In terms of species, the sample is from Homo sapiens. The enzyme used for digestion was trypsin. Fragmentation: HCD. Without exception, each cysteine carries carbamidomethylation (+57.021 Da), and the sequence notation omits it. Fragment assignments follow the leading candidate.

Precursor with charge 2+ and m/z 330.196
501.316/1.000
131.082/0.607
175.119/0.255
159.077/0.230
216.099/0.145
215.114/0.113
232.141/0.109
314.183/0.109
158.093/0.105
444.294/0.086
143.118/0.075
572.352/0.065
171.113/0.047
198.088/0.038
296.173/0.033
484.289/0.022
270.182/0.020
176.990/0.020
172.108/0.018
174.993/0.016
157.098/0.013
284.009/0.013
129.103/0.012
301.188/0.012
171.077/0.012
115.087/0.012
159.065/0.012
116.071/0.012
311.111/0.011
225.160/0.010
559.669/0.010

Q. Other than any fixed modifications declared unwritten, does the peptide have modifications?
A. No reportable modification.

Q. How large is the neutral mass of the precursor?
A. It is 658.377 Da, since (m/z − 1.00728) × 2 gives that value.

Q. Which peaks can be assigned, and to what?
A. y1 175.12; y2 232.14; y4 444.29; y5 501.32; y6 572.35; b2 159.08; b3 216.10; y1-NH3 158.09; y2-NH3 215.11; y3-NH3 314.18; y5-NH3 484.29; b3-H2O 198.09; a2 131.08; VG-CO internal 129.10; GL-CO internal 143.12; VG internal 157.10; GL internal 171.11; GLV internal 270.18

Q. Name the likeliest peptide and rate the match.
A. SAGLVGR
Probability: 0.98
Other possibilities: none